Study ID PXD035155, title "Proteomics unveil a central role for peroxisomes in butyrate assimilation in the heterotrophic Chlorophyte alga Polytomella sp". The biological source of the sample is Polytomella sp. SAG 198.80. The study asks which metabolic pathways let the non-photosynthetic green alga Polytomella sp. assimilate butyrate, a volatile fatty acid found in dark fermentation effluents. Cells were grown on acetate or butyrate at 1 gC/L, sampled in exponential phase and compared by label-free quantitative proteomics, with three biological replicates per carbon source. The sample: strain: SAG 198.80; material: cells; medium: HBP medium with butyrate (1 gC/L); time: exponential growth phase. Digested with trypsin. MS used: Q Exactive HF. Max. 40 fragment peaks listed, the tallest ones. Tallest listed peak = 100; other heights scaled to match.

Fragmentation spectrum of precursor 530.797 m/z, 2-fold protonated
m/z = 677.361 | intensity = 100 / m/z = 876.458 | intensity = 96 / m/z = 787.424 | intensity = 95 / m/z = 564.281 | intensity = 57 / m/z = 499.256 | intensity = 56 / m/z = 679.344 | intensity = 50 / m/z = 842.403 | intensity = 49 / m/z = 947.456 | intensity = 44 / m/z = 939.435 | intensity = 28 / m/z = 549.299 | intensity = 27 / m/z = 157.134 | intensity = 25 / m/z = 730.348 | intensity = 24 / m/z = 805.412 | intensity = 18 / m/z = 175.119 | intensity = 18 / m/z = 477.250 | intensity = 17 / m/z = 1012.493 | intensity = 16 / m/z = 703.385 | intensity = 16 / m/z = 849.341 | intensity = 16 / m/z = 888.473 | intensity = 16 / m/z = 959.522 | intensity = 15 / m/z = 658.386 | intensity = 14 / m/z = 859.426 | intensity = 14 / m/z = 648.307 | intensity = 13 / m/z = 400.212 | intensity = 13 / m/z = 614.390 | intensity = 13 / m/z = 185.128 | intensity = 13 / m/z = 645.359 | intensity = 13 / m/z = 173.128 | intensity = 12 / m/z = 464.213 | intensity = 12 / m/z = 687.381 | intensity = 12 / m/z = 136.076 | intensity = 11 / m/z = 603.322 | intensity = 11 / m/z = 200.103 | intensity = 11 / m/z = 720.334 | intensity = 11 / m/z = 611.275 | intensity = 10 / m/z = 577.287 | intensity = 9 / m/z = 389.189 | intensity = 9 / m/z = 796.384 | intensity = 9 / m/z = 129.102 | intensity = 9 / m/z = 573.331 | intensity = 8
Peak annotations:
y1-H2O+	129.102
a2+	157.134
b2+	185.128
internal AQ	200.103
y3-NH3+	389.189
y4+	477.250
y5+	564.281
y6+	677.361
y7+	805.412
y8-NH3+	859.426
y8+	876.458
Best candidate: AIAQLSAQMK
Match confidence: 99%
Modified residues: none; Formula: C45H81N13O14S; Monoisotopic mass: 1059.5747 Da; Explained intensity: 37%; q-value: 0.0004; Precursor neutral mass: 1059.579 Da; Residues whose order the peaks leave open: A1-I2, A7-K10